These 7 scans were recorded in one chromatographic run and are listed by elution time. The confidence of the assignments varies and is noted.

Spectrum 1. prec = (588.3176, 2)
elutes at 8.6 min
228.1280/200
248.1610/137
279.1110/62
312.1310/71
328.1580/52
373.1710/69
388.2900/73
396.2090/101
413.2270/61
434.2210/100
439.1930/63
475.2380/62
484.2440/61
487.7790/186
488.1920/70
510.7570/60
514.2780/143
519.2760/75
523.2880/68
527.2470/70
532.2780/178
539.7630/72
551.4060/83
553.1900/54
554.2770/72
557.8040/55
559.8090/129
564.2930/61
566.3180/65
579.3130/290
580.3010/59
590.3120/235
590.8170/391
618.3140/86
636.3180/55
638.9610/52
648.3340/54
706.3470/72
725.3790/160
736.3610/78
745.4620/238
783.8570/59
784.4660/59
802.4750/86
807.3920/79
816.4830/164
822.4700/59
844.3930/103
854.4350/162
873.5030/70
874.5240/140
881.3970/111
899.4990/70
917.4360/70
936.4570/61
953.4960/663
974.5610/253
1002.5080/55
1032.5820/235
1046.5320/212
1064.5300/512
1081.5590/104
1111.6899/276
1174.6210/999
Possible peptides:
  GSGTAE[Carbamidomethyl]VELKK: very weak
  GSGTAEVE[Carbamidomethyl]LKK: very weak
The fragments leave the site open.
Peak identities (first sequence):
228.1280/200 (none)
248.1610/137 (none)
279.1110/62 (none)
312.1310/71 (none)
328.1580/52 (none)
373.1710/69 (none)
388.2900/73 (y3)
396.2090/101 (none)
413.2270/61 (none)
434.2210/100 (none)
439.1930/63 (none)
475.2380/62 (none)
484.2440/61 (none)
487.7790/186 (y8 2+)
488.1920/70 (none)
510.7570/60 (none)
514.2780/143 (none)
519.2760/75 (none)
523.2880/68 (none)
527.2470/70 (none)
532.2780/178 (none)
539.7630/72 (none)
551.4060/83 (none)
553.1900/54 (none)
554.2770/72 (none)
557.8040/55 (none)
559.8090/129 (y10 2+)
564.2930/61 (none)
566.3180/65 (none)
579.3130/290 (precursor-H2O 2+)
580.3010/59 (none)
590.3120/235 (none)
590.8170/391 (none)
618.3140/86 (none)
636.3180/55 (none)
638.9610/52 (none)
648.3340/54 (none)
706.3470/72 (none)
725.3790/160 (none)
736.3610/78 (none)
745.4620/238 (none)
783.8570/59 (none)
784.4660/59 (y6-H2O)
802.4750/86 (y6)
807.3920/79 (none)
816.4830/164 (none)
822.4700/59 (none)
844.3930/103 (none)
854.4350/162 (none)
873.5030/70 (y7)
874.5240/140 (none)
881.3970/111 (none)
899.4990/70 (none)
917.4360/70 (none)
936.4570/61 (none)
953.4960/663 (none)
974.5610/253 (y8)
1002.5080/55 (none)
1032.5820/235 (none)
1046.5320/212 (none)
1064.5300/512 (none)
1081.5590/104 (none)
1111.6899/276 (none)
1174.6210/999 (none)

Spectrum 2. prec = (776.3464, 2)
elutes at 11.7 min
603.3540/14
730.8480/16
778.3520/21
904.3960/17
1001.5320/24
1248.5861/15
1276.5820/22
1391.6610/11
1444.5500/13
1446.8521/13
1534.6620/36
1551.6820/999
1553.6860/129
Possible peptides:
  C[Carbamidomethyl]C[Carbamidomethyl]TESLVNRRPC[Carbamidomethyl]: moderate
Peak identities:
603.3540/14 (none)
730.8480/16 (none)
778.3520/21 (none)
904.3960/17 (none)
1001.5320/24 (y8)
1248.5861/15 (a10)
1276.5820/22 (b10)
1391.6610/11 (y11)
1444.5500/13 (none)
1446.8521/13 (none)
1534.6620/36 (none)
1551.6820/999 (precursor)
1553.6860/129 (none)

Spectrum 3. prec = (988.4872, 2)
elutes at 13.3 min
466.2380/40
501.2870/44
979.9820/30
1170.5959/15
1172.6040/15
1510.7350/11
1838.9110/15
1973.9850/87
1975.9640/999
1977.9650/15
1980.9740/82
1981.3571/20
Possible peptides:
  HQTVPQN[Deamidated]TGGKNPDPWAK: weak
  HQTVPQ[Deamidated]NTGGKNPDPWAK: very weak
The fragments leave the site open.
Peak identities (first sequence):
466.2380/40 (b4)
501.2870/44 (y4)
979.9820/30 (precursor-NH3 2+)
1170.5959/15 (y11)
1172.6040/15 (none)
1510.7350/11 (y14)
1838.9110/15 (y17)
1973.9850/87 (none)
1975.9640/999 (precursor)
1977.9650/15 (none)
1980.9740/82 (none)
1981.3571/20 (none)

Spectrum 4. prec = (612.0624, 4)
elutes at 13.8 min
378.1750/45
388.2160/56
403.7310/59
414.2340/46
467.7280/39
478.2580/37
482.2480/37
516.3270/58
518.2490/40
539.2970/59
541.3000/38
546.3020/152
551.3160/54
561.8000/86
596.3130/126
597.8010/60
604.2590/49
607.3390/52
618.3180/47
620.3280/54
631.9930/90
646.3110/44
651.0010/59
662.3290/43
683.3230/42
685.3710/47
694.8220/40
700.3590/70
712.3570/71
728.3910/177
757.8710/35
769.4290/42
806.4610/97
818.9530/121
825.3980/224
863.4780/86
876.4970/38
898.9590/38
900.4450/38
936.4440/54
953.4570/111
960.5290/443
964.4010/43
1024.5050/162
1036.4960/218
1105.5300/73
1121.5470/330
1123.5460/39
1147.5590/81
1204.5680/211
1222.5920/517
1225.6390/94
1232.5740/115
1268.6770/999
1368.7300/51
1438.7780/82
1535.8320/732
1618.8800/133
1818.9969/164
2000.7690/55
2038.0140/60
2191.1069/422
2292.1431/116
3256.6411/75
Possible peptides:
  GPVGPSGPPGKDGTSGHPGPIGPP[Oxidation]GPR: moderate
Peak identities:
378.1750/45 (none)
388.2160/56 (none)
403.7310/59 (y8 2+)
414.2340/46 (none)
467.7280/39 (none)
478.2580/37 (none)
482.2480/37 (none)
516.3270/58 (none)
518.2490/40 (none)
539.2970/59 (y5)
541.3000/38 (none)
546.3020/152 (none)
551.3160/54 (none)
561.8000/86 (none)
596.3130/126 (y6)
597.8010/60 (none)
604.2590/49 (none)
607.3390/52 (none)
618.3180/47 (none)
620.3280/54 (none)
631.9930/90 (y20 3+)
646.3110/44 (b15 2+)
651.0010/59 (y21 3+)
662.3290/43 (none)
683.3230/42 (none)
685.3710/47 (none)
694.8220/40 (none)
700.3590/70 (y15 2+)
712.3570/71 (y23 3+)
728.3910/177 (none)
757.8710/35 (y16 2+)
769.4290/42 (none)
806.4610/97 (y8)
818.9530/121 (none)
825.3980/224 (none)
863.4780/86 (y9)
876.4970/38 (none)
898.9590/38 (y19 2+)
900.4450/38 (none)
936.4440/54 (none)
953.4570/111 (none)
960.5290/443 (y10)
964.4010/43 (none)
1024.5050/162 (none)
1036.4960/218 (none)
1105.5300/73 (none)
1121.5470/330 (none)
1123.5460/39 (none)
1147.5590/81 (none)
1204.5680/211 (none)
1222.5920/517 (none)
1225.6390/94 (none)
1232.5740/115 (none)
1268.6770/999 (none)
1368.7300/51 (none)
1438.7780/82 (none)
1535.8320/732 (none)
1618.8800/133 (none)
1818.9969/164 (none)
2000.7690/55 (none)
2038.0140/60 (y22)
2191.1069/422 (none)
2292.1431/116 (none)
3256.6411/75 (none)

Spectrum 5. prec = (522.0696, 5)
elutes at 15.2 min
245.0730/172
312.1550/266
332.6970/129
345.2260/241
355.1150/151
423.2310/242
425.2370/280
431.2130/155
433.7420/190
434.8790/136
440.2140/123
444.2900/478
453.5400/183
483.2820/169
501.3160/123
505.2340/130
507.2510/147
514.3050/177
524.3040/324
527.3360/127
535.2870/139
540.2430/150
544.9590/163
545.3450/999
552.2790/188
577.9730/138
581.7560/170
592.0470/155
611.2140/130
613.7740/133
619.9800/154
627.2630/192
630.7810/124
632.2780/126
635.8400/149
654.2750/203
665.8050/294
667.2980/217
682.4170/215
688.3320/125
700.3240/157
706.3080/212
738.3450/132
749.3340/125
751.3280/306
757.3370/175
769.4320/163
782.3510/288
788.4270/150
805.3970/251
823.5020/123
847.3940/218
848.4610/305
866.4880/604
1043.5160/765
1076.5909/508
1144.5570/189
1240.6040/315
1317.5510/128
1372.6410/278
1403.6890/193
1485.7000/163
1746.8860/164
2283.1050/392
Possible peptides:
  KPVDEYKDC[Carbamidomethyl]H[Carbamidomethyl]LAQVPSHTVVAR: very weak
  KPVDEYK[Carbamidomethyl]DC[Carbamidomethyl]HLAQVPSHTVVAR: very weak
  KPVDEYKD[Carbamidomethyl]C[Carbamidomethyl]HLAQVPSHTVVAR: very weak
The fragments leave the site open.
Peak identities (first sequence):
245.0730/172 (none)
312.1550/266 (internal-PVD)
332.6970/129 (y6-H2O 2+)
345.2260/241 (y3)
355.1150/151 (none)
423.2310/242 (b4-NH3)
425.2370/280 (y8-NH3 2+)
431.2130/155 (none)
433.7420/190 (y8 2+)
434.8790/136 (none)
440.2140/123 (none)
444.2900/478 (y4)
453.5400/183 (none)
483.2820/169 (y9 2+)
501.3160/123 (none)
505.2340/130 (b12 3+)
507.2510/147 (none)
514.3050/177 (none)
524.3040/324 (none)
527.3360/127 (y5-H2O)
535.2870/139 (none)
540.2430/150 (none)
544.9590/163 (none)
545.3450/999 (y5)
552.2790/188 (none)
577.9730/138 (none)
581.7560/170 (none)
592.0470/155 (none)
611.2140/130 (none)
613.7740/133 (none)
619.9800/154 (none)
627.2630/192 (none)
630.7810/124 (none)
632.2780/126 (none)
635.8400/149 (none)
654.2750/203 (none)
665.8050/294 (none)
667.2980/217 (none)
682.4170/215 (none)
688.3320/125 (none)
700.3240/157 (none)
706.3080/212 (none)
738.3450/132 (none)
749.3340/125 (none)
751.3280/306 (none)
757.3370/175 (none)
769.4320/163 (y7)
782.3510/288 (none)
788.4270/150 (none)
805.3970/251 (none)
823.5020/123 (none)
847.3940/218 (none)
848.4610/305 (y8-H2O)
866.4880/604 (y8)
1043.5160/765 (none)
1076.5909/508 (y10-NH3)
1144.5570/189 (none)
1240.6040/315 (none)
1317.5510/128 (none)
1372.6410/278 (none)
1403.6890/193 (none)
1485.7000/163 (none)
1746.8860/164 (y15)
2283.1050/392 (none)

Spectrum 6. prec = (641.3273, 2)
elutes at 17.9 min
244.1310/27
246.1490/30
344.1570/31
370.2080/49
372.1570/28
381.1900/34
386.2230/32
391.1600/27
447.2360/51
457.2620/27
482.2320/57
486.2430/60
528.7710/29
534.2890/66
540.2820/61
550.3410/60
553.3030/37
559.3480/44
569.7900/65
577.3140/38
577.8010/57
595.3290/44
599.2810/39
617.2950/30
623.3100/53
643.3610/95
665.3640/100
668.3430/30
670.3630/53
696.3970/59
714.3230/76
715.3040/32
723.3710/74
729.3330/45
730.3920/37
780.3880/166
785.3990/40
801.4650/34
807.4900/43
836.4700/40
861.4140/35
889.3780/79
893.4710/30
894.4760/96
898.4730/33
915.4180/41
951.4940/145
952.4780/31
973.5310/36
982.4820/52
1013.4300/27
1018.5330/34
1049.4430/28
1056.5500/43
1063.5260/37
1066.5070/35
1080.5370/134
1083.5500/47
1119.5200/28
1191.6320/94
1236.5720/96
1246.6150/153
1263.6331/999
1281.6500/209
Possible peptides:
  QPYLDDFQKK: very strong
Elemental formula: C59H88N14O18 | Error: -0.0 ppm | Specificity: one end was not made by the enzyme
Peak identities:
244.1310/27 (none)
246.1490/30 (none)
344.1570/31 (none)
370.2080/49 (none)
372.1570/28 (b3-NH3)
381.1900/34 (none)
386.2230/32 (none)
391.1600/27 (none)
447.2360/51 (y7 2+)
457.2620/27 (none)
482.2320/57 (none)
486.2430/60 (none)
528.7710/29 (y8 2+)
534.2890/66 (none)
540.2820/61 (none)
550.3410/60 (y4)
553.3030/37 (none)
559.3480/44 (none)
569.7900/65 (none)
577.3140/38 (none)
577.8010/57 (none)
595.3290/44 (none)
599.2810/39 (b5-H2O)
617.2950/30 (b5)
623.3100/53 (none)
643.3610/95 (none)
665.3640/100 (y5)
668.3430/30 (none)
670.3630/53 (none)
696.3970/59 (none)
714.3230/76 (b6-H2O)
715.3040/32 (b6-NH3)
723.3710/74 (none)
729.3330/45 (none)
730.3920/37 (none)
780.3880/166 (y6)
785.3990/40 (none)
801.4650/34 (none)
807.4900/43 (none)
836.4700/40 (none)
861.4140/35 (none)
889.3780/79 (none)
893.4710/30 (y7)
894.4760/96 (none)
898.4730/33 (none)
915.4180/41 (none)
951.4940/145 (none)
952.4780/31 (none)
973.5310/36 (none)
982.4820/52 (none)
1013.4300/27 (none)
1018.5330/34 (none)
1049.4430/28 (none)
1056.5500/43 (y8)
1063.5260/37 (none)
1066.5070/35 (none)
1080.5370/134 (none)
1083.5500/47 (none)
1119.5200/28 (none)
1191.6320/94 (none)
1236.5720/96 (none)
1246.6150/153 (none)
1263.6331/999 (none)
1281.6500/209 (precursor)

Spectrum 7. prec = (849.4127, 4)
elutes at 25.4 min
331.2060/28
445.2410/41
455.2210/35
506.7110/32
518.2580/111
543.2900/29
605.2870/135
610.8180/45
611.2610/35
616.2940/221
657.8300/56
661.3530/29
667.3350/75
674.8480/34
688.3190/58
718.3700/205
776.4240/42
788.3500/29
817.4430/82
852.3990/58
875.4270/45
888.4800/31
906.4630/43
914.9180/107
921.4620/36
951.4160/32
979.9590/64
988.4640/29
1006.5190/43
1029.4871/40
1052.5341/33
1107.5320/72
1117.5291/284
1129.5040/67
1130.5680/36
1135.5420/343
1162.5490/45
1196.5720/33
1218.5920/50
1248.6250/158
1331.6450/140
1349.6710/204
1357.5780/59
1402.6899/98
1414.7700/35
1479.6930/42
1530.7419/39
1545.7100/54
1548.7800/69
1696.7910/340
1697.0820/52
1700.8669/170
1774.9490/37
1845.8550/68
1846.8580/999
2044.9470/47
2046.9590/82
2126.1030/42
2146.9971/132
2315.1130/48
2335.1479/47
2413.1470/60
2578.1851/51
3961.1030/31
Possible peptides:
  IAYKNWETEITAQPDGGKTENC[Carbamidomethyl]AVLSGAAN[Deamidated]GK: moderate
Peak identities:
331.2060/28 (none)
445.2410/41 (none)
455.2210/35 (none)
506.7110/32 (none)
518.2580/111 (y6)
543.2900/29 (none)
605.2870/135 (y7)
610.8180/45 (none)
611.2610/35 (none)
616.2940/221 (y19 3+)
657.8300/56 (none)
661.3530/29 (none)
667.3350/75 (none)
674.8480/34 (none)
688.3190/58 (y14-NH3 2+)
718.3700/205 (y8)
776.4240/42 (b6)
788.3500/29 (none)
817.4430/82 (y9)
852.3990/58 (none)
875.4270/45 (none)
888.4800/31 (y10)
906.4630/43 (none)
914.9180/107 (y19-H2O 2+)
921.4620/36 (none)
951.4160/32 (none)
979.9590/64 (none)
988.4640/29 (none)
1006.5190/43 (b8)
1029.4871/40 (none)
1052.5341/33 (b19 2+)
1107.5320/72 (none)
1117.5291/284 (b9-H2O)
1129.5040/67 (none)
1130.5680/36 (y23 2+)
1135.5420/343 (b9)
1162.5490/45 (y12)
1196.5720/33 (none)
1218.5920/50 (none)
1248.6250/158 (b10)
1331.6450/140 (b11-H2O)
1349.6710/204 (b11)
1357.5780/59 (none)
1402.6899/98 (b12-H2O)
1414.7700/35 (none)
1479.6930/42 (none)
1530.7419/39 (b13-H2O)
1545.7100/54 (none)
1548.7800/69 (b13)
1696.7910/340 (none)
1697.0820/52 (none)
1700.8669/170 (none)
1774.9490/37 (none)
1845.8550/68 (none)
1846.8580/999 (y19)
2044.9470/47 (none)
2046.9590/82 (none)
2126.1030/42 (none)
2146.9971/132 (y22)
2315.1130/48 (none)
2335.1479/47 (none)
2413.1470/60 (none)
2578.1851/51 (b23)
3961.1030/31 (none)

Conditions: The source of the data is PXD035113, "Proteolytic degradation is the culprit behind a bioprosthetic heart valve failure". The sample comes from Homo sapiens. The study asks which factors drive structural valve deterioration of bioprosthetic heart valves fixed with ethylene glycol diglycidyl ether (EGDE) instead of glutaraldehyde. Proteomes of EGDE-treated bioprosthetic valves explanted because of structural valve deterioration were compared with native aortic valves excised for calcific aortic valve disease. Digestion of the proteins employed trypsin. Acquisition instrument: maXis.